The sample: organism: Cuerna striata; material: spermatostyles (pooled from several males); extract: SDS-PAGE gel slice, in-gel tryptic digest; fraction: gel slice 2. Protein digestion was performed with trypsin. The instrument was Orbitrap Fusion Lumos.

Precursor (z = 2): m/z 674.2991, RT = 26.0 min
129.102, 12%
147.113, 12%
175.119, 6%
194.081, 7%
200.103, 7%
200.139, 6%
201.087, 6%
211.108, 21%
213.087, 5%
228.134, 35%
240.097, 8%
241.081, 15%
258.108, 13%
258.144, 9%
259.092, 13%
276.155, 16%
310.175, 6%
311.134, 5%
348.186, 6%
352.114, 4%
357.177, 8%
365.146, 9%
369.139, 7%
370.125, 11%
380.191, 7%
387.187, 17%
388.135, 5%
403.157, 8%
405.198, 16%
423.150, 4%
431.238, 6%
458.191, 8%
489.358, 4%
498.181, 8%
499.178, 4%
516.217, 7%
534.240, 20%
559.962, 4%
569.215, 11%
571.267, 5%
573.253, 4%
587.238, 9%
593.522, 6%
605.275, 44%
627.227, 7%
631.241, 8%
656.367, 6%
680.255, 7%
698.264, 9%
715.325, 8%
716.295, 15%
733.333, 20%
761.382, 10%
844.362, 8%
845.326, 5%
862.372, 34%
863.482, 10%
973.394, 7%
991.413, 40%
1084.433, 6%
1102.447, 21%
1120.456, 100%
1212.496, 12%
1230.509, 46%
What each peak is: [(147.113, "y1"), (276.155, "y2"), (405.198, "y3"), (534.240, "y4"), (605.275, "y5"), (733.333, "y6"), (862.372, "y7"), (991.413, "y8"), (1120.456, "y9"), (228.134, "b2"), (357.177, "b3"), (129.102, "y1-H2O"), (258.144, "y2-H2O"), (387.187, "y3-H2O"), (715.325, "y6-H2O"), (844.362, "y7-H2O"), (1102.447, "y9-H2O"), (1230.509, "y10-H2O"), (211.108, "b2-NH3"), (200.139, "a2"), (200.103, "int(QA)"), (201.087, "int(AE)"), (240.097, "int(QE-H2O)"), (241.081, "int(EE-H2O)"), (258.108, "int(QE)"), (259.092, "int(EE)"), (370.125, "int(EEE-H2O)"), (388.135, "int(EEE)"), (458.191, "int(EEQA)")]
Top hit: VQEEEQAEEEK
How sure: 0.99
PTMs: none
Formula: C54H86N14O26
Calculated monoisotopic mass: 1346.5838 Da
Mass error: -0.1 ppm
Matched intensity: 70%
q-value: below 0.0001
Order taken from the database: V1-Q2